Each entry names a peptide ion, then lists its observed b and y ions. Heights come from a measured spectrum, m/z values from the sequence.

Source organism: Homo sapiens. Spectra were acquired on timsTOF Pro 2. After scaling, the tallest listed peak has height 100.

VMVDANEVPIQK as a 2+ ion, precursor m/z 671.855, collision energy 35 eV
(231.116, 72%) [b2] | (330.185, 71%) [b3] | (388.255, 100%) [y3] | (485.308, 38%) [y4] | (584.377, 55%) [y5] | (713.419, 9%) [y6] | (759.334, 70%) [b7] | (827.462, 57%) [y7] |
(898.499, 30%) [y8] | (1013.526, 53%) [y9] | (1112.595, 28%) [y10] | (1243.635, 59%) [y11]

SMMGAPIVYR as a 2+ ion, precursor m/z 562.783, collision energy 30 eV
(407.142, 62%) [b4] | (478.179, 42%) [b5] | (550.335, 42%) [y4] | (647.388, 97%) [y5] | (718.425, 27%) [y6] | (775.446, 100%) [y7] | (906.487, 74%) [y8] | (1037.527, 18%) [y9]

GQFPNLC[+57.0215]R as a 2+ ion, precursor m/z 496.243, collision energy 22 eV
(186.087, 19%) [b2] | (333.156, 24%) [b3] | (448.234, 10%) [y3] | (562.277, 16%) [y4] | (659.329, 100%) [y5] | (806.398, 34%) [y6] | (817.366, 12%) [b7]

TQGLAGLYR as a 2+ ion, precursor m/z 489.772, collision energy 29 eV
(451.266, 52%) [y3] | (508.288, 38%) [y4] | (579.325, 40%) [y5] | (692.409, 56%) [y6] | (749.430, 100%) [y7] | (877.489, 24%) [y8]

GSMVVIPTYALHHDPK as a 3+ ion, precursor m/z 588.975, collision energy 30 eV
(244.166, 64%) [y2] | (276.101, 47%) [b3] | (375.170, 70%) [b4] | (496.251, 95%) [y4] | (589.801, 100%) [y10(2+)] | (633.310, 59%) [y5] | (695.878, 69%) [y12(2+)] | (745.412, 55%) [y13(2+)] |
(746.394, 31%) [y6] | (785.423, 23%) [b8] | (817.432, 14%) [y7] | (980.495, 45%) [y8] | (1178.595, 56%) [y10]

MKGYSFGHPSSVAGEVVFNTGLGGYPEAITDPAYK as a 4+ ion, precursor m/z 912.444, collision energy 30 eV
(478.266, 67%) [y4] | (552.782, 92%) [y10(2+)] | (593.293, 86%) [y5] | (634.314, 77%) [y11(2+)] | (662.825, 52%) [y12(2+)] | (675.319, 65%) [b13(2+)] | (694.341, 45%) [y6] | (747.877, 73%) [y14(2+)] |
(776.388, 86%) [y15(2+)] | (807.425, 58%) [y7] | (817.885, 100%) [b16(2+)] | (826.912, 92%) [y16(2+)] | (867.419, 29%) [b17(2+)] | (878.462, 46%) [y8] | (908.408, 89%) [b8] | (940.954, 55%) [b18(2+)] |
(957.468, 41%) [y18(2+)] | (1077.010, 58%) [b21(2+)] | (1104.557, 88%) [y10] | (1133.552, 37%) [b22(2+)] | (1162.062, 70%) [b23(2+)] | (1190.573, 41%) [b24(2+)] | (1267.620, 36%) [y11] | (1272.105, 67%) [b25(2+)] |
(1324.642, 37%) [y12] | (1381.663, 46%) [y13]

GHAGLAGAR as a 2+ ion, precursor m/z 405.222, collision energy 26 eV
(266.125, 40%) [b3] | (303.178, 23%) [y3] | (374.215, 27%) [y4] | (436.230, 19%) [b5] | (487.299, 20%) [y5] | (507.267, 22%) [b6] | (544.320, 57%) [y6] | (615.357, 100%) [y7]

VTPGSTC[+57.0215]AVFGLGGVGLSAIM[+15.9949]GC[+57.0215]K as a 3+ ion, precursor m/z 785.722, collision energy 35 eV
(364.165, 70%) [y3] | (476.733, 76%) [y9(2+)] | (511.200, 46%) [y4] | (543.277, 37%) [b6] | (583.289, 59%) [y12(2+)] | (624.284, 77%) [y5] | (639.831, 67%) [y13(2+)] | (695.321, 67%) [y6] |
(741.876, 50%) [y15(2+)] | (774.345, 43%) [b8] | (782.354, 100%) [y7] | (873.413, 37%) [b9] | (895.438, 46%) [y8] | (952.459, 65%) [y9] | (1020.482, 34%) [b10] | (1051.527, 64%) [y10] |
(1077.503, 21%) [b11] | (1078.021, 27%) [y22(2+)] | (1108.549, 50%) [y11] | (1165.570, 49%) [y12] | (1190.587, 47%) [b12] | (1247.609, 37%) [b13] | (1304.630, 49%) [b14] | (1403.699, 43%) [b15] |
(1460.720, 56%) [b16]

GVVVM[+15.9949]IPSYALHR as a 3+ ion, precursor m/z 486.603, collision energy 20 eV
(256.166, 79%) [b3] | (312.178, 61%) [y2] | (425.262, 51%) [y3] | (478.769, 85%) [y8(2+)] | (496.299, 47%) [y4] | (552.287, 71%) [y9(2+)] | (601.821, 100%) [y10(2+)] | (642.344, 28%) [b12(2+)] |
(651.355, 86%) [y11(2+)] | (746.394, 44%) [y6] | (843.447, 74%) [y7] | (956.531, 59%) [y8] | (962.502, 30%) [b9]

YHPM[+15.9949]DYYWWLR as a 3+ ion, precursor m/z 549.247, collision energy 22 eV
(288.203, 74%) [y2] | (412.158, 53%) [b6(2+)] | (412.216, 58%) [y5(2+)] | (474.282, 46%) [y3] | (545.218, 51%) [b4] | (586.729, 100%) [b8(2+)] | (660.245, 51%) [b5] | (660.362, 63%) [y4] |
(736.311, 69%) [b10(2+)] | (823.308, 55%) [b6] | (823.425, 31%) [y5] | (986.371, 51%) [b7]

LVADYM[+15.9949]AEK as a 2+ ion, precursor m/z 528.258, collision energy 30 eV
(284.197, 100%) [b3] | (347.193, 67%) [y3] | (494.228, 51%) [y4] | (657.291, 26%) [y5] | (709.323, 19%) [b6] | (772.318, 59%) [y6] | (780.360, 49%) [b7] | (843.355, 65%) [y7] |
(942.424, 33%) [y8]

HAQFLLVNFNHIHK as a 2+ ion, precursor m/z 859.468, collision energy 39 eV
(284.172, 97%) [y2] | (337.162, 96%) [b3] | (397.256, 90%) [y3] | (484.230, 48%) [b4] | (534.315, 57%) [y4] | (597.314, 89%) [b5] | (648.358, 62%) [y5] | (710.398, 51%) [b6] |
(795.426, 58%) [y6] | (809.467, 100%) [b7] | (909.469, 88%) [y7] | (923.510, 62%) [b8] | (1008.537, 59%) [y8] | (1121.621, 43%) [y9]

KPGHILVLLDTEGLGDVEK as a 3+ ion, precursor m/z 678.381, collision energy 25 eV
(429.782, 59%) [b8(2+)] | (486.324, 50%) [b9(2+)] | (543.837, 100%) [b10(2+)] | (547.272, 35%) [y5] | (588.293, 60%) [y11(2+)] | (594.361, 56%) [b11(2+)] | (646.404, 39%) [b6] | (658.882, 38%) [b12(2+)] |
(660.356, 36%) [y6] | (687.393, 39%) [b13(2+)] | (717.378, 32%) [y7] | (743.935, 37%) [b14(2+)] | (745.472, 22%) [b7] | (772.446, 52%) [b15(2+)] | (846.420, 35%) [y8] | (858.556, 26%) [b8] |
(944.015, 29%) [b18(2+)] | (947.468, 33%) [y9] | (953.020, 38%) [y18(2+)] | (1062.495, 28%) [y10] | (1175.579, 32%) [y11] | (1187.715, 20%) [b11]

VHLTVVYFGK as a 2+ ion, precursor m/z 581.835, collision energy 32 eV
(237.135, 100%) [b2] | (514.266, 49%) [y4] | (550.335, 52%) [b5] | (649.403, 31%) [b6] | (712.403, 46%) [y6] | (813.451, 38%) [y7] | (926.535, 24%) [y8]